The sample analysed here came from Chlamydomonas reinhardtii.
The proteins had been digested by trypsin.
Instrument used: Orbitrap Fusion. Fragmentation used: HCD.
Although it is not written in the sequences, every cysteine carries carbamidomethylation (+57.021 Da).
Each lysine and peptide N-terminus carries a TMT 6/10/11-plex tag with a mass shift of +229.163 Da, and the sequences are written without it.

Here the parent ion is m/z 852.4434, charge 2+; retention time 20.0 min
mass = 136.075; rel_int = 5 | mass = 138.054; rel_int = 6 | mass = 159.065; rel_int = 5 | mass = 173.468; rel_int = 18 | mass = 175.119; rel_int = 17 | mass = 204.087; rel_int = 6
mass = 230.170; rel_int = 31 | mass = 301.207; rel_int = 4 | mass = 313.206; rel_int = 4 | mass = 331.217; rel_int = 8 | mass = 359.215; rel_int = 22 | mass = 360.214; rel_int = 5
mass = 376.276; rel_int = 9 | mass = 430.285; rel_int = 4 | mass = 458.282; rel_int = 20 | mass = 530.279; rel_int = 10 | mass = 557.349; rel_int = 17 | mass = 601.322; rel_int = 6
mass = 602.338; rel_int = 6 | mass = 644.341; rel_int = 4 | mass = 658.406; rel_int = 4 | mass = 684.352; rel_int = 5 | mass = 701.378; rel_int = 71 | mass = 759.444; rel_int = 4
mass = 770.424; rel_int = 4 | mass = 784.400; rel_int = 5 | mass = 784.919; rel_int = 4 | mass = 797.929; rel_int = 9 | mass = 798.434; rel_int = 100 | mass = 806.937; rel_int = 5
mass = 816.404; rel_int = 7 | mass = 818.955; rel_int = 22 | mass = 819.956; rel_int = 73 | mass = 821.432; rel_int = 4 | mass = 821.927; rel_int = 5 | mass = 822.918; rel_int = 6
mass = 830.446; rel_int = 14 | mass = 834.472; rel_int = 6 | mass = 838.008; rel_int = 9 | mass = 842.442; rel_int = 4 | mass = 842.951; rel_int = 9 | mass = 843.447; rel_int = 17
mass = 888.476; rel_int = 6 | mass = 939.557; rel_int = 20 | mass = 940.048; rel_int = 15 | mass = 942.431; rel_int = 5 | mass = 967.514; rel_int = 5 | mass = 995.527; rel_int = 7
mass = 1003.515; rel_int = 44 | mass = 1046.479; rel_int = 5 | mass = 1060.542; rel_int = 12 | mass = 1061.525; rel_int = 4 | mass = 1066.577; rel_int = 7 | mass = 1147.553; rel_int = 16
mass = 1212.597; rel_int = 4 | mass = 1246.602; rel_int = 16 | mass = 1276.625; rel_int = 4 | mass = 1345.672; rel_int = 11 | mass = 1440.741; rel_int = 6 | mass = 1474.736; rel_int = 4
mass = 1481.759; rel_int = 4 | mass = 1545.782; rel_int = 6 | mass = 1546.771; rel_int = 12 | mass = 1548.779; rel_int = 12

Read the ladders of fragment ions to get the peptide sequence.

For precursor m/z 852.4434 and charge 2+: neutral mass 1702.872 Da.

The y ladder begins at 19.018 (water plus a proton) and is read from the C-terminus:
y1 175.119: +156.101 = R
y ion 701.378: +526.259 = an unread stretch
y ion 816.404: +115.026 = D
y ion 1046.479: +230.075 = a mass that would fit E + T
y ion 1246.602: +200.123 = a mass that would fit L/I + S, or T + V
y ion 1345.672: +99.070 = V
Delta mass, final y ion to intact peptide (MH+): 358.21 = E with the terminal +229.16

The b ladder begins at 1.007 (a proton) and is read from the N-terminus:
b1 359.215: +358.208 = E with the terminal +229.16
b2 458.282: +99.067 = V
b3 557.349: +99.067 = V
b4 658.406: +101.057 = T
b5 759.444: +101.038 = T
b6 888.476: +129.032 = E
b7 1003.515: +115.039 = D
b8 1060.542: +57.027 = G

b 1060.542 plus y 175.119 differs from the neutral mass plus two protons by 469.23 = an unread stretch

These singly charged ions give only part of the sequence: EVVTTEDG[gap 469.23]R.

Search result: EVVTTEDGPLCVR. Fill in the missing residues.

PLC(cam)V accounts for the 469.23 gap (calc. 469.236).
Its calculated mass is 1702.876 Da, and the precursor gives 1702.872.

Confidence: 99%
Assignments: y1 at 175.119; cleaved tag at 230.170; a1 at 331.217; b1 at 359.215; a2 at 430.285; b2 at 458.282; y4-NH3 at 530.279; b3 at 557.349; b4 at 658.406; y6-NH3 at 684.352; y6 at 701.378; b5 at 759.444; y7 at 816.404; precursor-H2O++ at 843.447; b6 at 888.476; b7 at 1003.515; y9 at 1046.479; b8 at 1060.542; y10 at 1147.553; y11 at 1246.602; y12 at 1345.672